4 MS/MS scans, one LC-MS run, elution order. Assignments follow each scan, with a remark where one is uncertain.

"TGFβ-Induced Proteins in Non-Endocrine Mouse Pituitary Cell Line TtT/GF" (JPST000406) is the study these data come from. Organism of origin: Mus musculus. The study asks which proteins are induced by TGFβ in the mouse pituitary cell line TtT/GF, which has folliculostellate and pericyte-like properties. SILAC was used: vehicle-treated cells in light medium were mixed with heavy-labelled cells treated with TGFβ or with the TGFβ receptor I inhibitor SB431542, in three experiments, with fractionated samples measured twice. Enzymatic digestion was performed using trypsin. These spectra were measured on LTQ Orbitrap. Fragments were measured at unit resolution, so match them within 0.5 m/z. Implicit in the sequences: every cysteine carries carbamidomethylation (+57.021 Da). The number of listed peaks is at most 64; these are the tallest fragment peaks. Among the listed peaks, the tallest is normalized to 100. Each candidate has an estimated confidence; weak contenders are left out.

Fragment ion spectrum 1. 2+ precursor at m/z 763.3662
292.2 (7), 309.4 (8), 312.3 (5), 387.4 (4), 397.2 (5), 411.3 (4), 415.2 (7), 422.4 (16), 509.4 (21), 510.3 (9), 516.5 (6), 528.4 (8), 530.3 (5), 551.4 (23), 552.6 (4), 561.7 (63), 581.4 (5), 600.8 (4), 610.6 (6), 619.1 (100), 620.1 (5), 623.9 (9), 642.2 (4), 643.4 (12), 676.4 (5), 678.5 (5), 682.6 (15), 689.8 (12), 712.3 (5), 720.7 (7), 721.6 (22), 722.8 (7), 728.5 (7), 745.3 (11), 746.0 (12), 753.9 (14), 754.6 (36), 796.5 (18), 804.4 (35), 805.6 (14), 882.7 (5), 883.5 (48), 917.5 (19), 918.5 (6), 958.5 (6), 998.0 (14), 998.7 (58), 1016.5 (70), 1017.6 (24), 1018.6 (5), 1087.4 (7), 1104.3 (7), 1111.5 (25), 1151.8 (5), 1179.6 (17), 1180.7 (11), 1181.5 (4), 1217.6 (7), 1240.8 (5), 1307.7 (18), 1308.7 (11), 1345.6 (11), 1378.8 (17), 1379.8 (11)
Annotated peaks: [(309.4, "y2+"), (422.4, "y3+"), (551.4, "y4+"), (682.6, "y5+"), (796.5, "y6+"), (883.5, "y7+"), (998.7, "y8+"), (1111.5, "y9+"), (1240.8, "y10+"), (678.5, "y11++"), (415.2, "b4+"), (528.4, "b5+"), (643.4, "b6+"), (1217.6, "b11+"), (1345.6, "b12+"), (292.2, "y2-NH3+"), (397.2, "b4-H2O+"), (712.3, "b7-H2O+"), (958.5, "b9-NH3+"), (1087.4, "b10-NH3+"), (387.4, "a4+"), (754.6, "parent-H2O++"), (552.6, "y4+ isotope")]
Shortlist:
1) IGDELDSNMELQR(+6), probability 99%
Precursor error: -0.5 ppm
Share of listed intensity explained: 35%
Measured neutral mass: 1524.718 Da

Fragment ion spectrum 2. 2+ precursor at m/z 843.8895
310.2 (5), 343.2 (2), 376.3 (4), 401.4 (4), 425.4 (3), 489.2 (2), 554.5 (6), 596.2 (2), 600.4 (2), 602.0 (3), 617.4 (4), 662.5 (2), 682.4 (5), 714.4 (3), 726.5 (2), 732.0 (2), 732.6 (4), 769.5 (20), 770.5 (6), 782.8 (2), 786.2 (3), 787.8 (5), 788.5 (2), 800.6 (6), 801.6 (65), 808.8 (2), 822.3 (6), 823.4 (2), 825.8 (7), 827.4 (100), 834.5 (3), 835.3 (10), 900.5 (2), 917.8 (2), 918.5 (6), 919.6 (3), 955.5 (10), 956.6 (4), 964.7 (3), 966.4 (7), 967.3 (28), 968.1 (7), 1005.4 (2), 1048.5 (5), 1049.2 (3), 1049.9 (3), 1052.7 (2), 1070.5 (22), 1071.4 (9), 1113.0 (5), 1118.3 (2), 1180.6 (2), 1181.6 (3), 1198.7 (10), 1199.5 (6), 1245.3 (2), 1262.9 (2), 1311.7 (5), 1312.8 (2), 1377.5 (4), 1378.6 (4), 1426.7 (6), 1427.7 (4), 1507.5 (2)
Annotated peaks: [(310.2, "y2+"), (425.4, "y3+"), (554.5, "y4+"), (682.4, "y5+"), (769.5, "y6+"), (955.5, "y7+"), (1070.5, "y8+"), (1198.7, "y9+"), (1311.7, "y10+"), (1426.7, "y11+"), (376.3, "b3+"), (617.4, "b5+"), (732.6, "b6+"), (918.5, "b7+"), (1180.6, "y9-H2O+"), (1181.6, "y9-NH3+"), (600.4, "b5-NH3+"), (714.4, "b6-H2O+"), (900.5, "b7-H2O+"), (835.3, "parent-H2O++"), (770.5, "y6+ isotope"), (919.6, "b7+ isotope"), (956.6, "y7+ isotope"), (1071.4, "y8+ isotope"), (1199.5, "y9+ isotope"), (1312.8, "y10+ isotope"), (1427.7, "y11+ isotope")]
Shortlist:
1) IFDLQDWSQEDER(+6), probability 99%
Precursor error: +0.9 ppm
Share of listed intensity explained: 36%
Measured neutral mass: 1685.764 Da

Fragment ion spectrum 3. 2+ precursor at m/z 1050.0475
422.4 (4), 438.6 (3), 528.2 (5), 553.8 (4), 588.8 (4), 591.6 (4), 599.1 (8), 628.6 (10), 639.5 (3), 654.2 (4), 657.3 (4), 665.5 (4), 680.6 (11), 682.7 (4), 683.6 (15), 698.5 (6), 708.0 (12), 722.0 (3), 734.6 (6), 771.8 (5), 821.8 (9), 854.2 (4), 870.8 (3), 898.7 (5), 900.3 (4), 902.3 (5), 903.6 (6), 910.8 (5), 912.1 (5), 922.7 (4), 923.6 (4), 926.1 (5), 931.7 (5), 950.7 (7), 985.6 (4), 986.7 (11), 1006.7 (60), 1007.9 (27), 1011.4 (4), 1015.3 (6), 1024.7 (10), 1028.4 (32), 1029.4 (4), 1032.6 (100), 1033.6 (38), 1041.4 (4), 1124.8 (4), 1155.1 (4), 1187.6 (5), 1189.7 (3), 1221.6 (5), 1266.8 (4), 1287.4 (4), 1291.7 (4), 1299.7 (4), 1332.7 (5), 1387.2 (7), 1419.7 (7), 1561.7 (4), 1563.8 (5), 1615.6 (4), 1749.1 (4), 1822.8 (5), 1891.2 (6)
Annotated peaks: no assignments
Shortlist: unassigned
Measured neutral mass: 2098.080 Da

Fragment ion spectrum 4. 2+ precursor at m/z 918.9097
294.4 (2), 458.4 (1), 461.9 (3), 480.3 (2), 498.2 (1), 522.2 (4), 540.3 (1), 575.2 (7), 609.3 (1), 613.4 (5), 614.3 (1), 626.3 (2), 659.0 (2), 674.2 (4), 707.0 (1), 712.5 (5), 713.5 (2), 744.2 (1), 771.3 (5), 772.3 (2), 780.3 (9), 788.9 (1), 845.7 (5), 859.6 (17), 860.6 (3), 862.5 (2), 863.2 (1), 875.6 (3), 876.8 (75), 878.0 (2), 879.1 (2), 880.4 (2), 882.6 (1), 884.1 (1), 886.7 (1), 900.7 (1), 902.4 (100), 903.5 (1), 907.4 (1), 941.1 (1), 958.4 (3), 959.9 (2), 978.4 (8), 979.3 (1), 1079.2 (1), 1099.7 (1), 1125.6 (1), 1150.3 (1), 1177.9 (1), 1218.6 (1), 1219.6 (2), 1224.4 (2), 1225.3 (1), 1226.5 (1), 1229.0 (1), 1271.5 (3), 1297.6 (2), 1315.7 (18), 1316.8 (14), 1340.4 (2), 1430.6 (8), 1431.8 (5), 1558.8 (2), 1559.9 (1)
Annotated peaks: [(613.4, "y5+"), (712.5, "y6+"), (859.6, "y7+"), (958.4, "y8+"), (1315.7, "y11+"), (1430.6, "y12+"), (1558.8, "y13+"), (780.3, "y13++"), (845.7, "y14++"), (522.2, "b4+"), (978.4, "b8+"), (1224.4, "b10+"), (614.3, "y5+ isotope"), (713.5, "y6+ isotope"), (860.6, "y7+ isotope"), (979.3, "b8+ isotope"), (1225.3, "b10+ isotope"), (1316.8, "y11+ isotope"), (1431.8, "y12+ isotope"), (1559.9, "y13+ isotope")]
Shortlist:
1) FMQDPMEVFVDDETK(+6), probability 99%
Precursor error: -0.3 ppm
Share of listed intensity explained: 31%
Measured neutral mass: 1835.805 Da